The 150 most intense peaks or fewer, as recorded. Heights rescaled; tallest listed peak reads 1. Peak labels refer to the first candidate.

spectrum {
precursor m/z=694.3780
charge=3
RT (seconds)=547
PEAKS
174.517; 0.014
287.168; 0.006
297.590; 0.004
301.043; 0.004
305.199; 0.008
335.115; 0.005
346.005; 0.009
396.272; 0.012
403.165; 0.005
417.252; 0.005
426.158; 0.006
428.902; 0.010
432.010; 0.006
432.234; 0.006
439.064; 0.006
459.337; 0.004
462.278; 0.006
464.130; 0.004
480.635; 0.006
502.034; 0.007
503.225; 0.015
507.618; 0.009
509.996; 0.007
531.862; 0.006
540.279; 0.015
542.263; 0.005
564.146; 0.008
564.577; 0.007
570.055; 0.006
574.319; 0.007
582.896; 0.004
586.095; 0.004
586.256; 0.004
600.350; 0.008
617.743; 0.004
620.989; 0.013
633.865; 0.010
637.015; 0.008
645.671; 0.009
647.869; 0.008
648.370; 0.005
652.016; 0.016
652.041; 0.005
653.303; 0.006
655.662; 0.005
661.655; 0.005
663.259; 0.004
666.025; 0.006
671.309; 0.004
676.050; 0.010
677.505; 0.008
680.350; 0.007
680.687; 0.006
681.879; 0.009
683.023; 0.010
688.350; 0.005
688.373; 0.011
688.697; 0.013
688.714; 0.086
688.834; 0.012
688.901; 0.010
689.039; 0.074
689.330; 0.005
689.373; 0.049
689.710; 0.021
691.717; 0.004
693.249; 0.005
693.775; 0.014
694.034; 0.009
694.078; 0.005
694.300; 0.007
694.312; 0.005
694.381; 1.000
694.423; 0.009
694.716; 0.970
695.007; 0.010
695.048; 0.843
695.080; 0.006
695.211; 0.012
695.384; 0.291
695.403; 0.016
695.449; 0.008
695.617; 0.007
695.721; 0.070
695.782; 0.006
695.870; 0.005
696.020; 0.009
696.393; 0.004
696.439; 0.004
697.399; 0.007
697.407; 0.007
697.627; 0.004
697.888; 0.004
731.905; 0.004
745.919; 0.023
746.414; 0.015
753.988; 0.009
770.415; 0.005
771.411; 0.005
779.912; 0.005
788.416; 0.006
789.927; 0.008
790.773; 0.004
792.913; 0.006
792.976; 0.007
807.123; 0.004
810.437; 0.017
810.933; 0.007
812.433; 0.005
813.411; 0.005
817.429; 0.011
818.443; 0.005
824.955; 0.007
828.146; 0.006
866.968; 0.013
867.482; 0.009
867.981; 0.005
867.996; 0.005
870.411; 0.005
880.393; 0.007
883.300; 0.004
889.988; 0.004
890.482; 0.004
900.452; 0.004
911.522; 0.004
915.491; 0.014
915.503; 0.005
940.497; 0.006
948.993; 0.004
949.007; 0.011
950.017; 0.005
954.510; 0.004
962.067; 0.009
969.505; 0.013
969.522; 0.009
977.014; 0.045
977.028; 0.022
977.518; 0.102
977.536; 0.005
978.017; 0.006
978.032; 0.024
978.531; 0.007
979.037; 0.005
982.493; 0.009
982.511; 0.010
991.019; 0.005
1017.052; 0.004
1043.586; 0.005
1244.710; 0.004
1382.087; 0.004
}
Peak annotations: 688.350 [y5], 915.503 [y7 +KV], 1043.586 [y8 +K], 600.350 [y9(2+) +R], 681.879 [y10(2+) +Y], 745.919 [y11(2+) +Q], 810.437 [y12(2+) +E], 866.968 [y13(2+) +L], 977.014 [y15(2+) +GY], 462.278 [b4], 647.869 [b10(2+)], 697.399 [b11(2+) +V], 889.988 [b14(2+) +QEQ], 542.263 [y4-H2O], 671.309 [y5-NH3], 688.901 [b11-NH3(2+)], 817.429 [b13-NH3(2+)], 688.373 [prec-H2O(3+)], 688.697 [prec-NH3(3+)], 694.381 [prec(3+)], 648.370 [b10(2+) 13C], 694.716 [prec(3+) 13C], 695.048 [prec(3+) 13C2], 695.384 [prec(3+) 13C3], 810.933 [y12(2+) 13C], 890.482 [b14(2+) 13C], 977.518 [y15(2+) 13C], 978.017 [y15(2+) 13C2]
Peptide candidates:
1) KGYLEQYRKKVQEQQR | 0.99
Error: -2.7 ppm
Intensity explained: 75%
Bond coverage: 11 of 15

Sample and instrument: Sampled organism(s): Mus musculus. Recorded for this sample: material: muscle; extract: endogenous peptide extract. The peptides under study were measured in the absence of a protease digestion step. Data were collected on timsTOF HT.